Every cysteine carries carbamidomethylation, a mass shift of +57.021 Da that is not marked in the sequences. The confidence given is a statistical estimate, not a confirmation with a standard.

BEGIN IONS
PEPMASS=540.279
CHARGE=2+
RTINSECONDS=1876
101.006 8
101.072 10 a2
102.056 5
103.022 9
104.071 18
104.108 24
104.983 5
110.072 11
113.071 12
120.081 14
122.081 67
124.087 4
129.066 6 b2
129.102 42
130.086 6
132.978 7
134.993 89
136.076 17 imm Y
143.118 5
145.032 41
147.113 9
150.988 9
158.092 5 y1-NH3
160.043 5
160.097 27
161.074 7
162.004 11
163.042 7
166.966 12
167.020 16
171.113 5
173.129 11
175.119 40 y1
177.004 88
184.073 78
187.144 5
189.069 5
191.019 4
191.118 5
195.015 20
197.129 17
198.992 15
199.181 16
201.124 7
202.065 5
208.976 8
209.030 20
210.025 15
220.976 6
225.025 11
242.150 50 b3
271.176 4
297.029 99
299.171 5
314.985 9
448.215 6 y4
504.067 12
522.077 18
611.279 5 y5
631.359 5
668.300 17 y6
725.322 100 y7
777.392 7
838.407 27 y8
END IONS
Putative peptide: GALIGGYSADR (secure)
Calculated mass: 1078.5407 Da
Explained intensity: 23%
Observed mass: 1078.543 Da
Stretches of unproven order: G1-A2, S8-D10

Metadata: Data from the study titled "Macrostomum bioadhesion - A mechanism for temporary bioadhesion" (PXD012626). Species sampled: Macrostomum lignano. The sample: strain: DV1. enzyme=trypsin. Note that the data were acquired on Q Exactive with HCD fragmentation.